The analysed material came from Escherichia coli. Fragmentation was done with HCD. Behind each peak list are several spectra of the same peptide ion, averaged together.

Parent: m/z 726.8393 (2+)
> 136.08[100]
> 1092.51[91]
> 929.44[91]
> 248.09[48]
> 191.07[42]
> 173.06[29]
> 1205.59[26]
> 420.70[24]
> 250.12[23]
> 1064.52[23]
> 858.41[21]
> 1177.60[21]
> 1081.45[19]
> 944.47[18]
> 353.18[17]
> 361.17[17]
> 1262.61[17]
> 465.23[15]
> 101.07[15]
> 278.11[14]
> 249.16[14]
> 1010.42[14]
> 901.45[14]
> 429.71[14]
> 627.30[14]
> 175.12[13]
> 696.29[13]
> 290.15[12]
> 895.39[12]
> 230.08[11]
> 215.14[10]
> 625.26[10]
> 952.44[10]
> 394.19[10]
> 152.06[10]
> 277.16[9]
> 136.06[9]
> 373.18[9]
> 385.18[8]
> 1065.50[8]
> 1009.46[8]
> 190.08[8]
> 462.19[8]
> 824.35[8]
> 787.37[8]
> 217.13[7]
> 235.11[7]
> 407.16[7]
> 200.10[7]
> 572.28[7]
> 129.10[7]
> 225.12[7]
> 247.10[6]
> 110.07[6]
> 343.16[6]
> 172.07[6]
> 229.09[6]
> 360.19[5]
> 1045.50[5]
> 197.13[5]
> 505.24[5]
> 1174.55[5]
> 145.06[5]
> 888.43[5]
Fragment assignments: {"191.07": "y2 +N(+0.98)G", "248.09": "y3 +G", "361.17": "y4 +I", "1009.46": "y10", "373.18": "b3 +RTD", "572.28": "b5 +AQ", "787.37": "b7 +NT", "394.19": "b7^2+", "858.41": "b8 +A", "429.71": "b8^2+", "929.44": "b9 +A", "465.23": "b9^2+", "1092.51": "b10 +Y", "1205.59": "b11 +I", "1262.61": "b12 +G", "173.06": "y2-18", "230.08": "y3-18", "343.16": "y4-18", "385.18": "b7-18^2+", "420.70": "b8-18^2+", "901.45": "a9", "1064.52": "a10", "1177.60": "a11", "200.10": "int AQ", "235.11": "int AY", "249.16": "int YI-28", "277.16": "int YI", "101.07": "immonium Q", "136.08": "immonium Y", "1065.50": "a10 13C"}
Best candidate: RTDAQNTAAYIGN(+0.98)G
ID confidence: high, 99%
Modifications: deamidation on N13
Theoretical neutral mass: 1451.6641 Da
Bonds covered: 9 of 13
Protein: Outer membrane porin C (ompC, P06996)